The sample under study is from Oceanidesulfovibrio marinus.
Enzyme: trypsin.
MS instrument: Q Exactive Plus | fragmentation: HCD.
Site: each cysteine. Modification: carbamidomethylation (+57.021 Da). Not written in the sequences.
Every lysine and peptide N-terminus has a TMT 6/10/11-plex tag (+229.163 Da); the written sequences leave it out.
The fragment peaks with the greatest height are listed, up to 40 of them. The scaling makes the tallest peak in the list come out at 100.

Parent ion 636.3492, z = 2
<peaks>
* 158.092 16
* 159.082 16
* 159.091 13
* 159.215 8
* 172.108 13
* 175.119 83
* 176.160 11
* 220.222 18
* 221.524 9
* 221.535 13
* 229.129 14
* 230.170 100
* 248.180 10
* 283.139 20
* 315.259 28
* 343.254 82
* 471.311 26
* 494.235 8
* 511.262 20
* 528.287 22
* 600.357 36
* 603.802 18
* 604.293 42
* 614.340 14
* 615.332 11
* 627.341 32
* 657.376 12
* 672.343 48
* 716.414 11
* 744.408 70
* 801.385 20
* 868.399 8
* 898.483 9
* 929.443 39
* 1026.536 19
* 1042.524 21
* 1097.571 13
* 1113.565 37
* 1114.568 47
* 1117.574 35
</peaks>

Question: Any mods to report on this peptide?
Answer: The answer is no.

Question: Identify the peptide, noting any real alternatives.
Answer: LQEGSPGQAR
Confidence: 99%

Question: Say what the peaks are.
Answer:
230.17 cleaved tag
175.12 y1
343.25 b1
744.41 b5
672.34 y7
929.44 y9
600.36 b3
627.34 precursor-H2O++
315.26 a1
471.31 b2
528.29 y5
801.39 y8
511.26 y5-NH3
283.14 PGQ internal
1026.54 b8
158.09 y1-NH3
229.13 y2-NH3
1097.57 b9
657.38 b4
716.41 a5
898.48 b7

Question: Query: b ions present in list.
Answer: b1, b2, b3, b4, b5, b7, b8 and b9.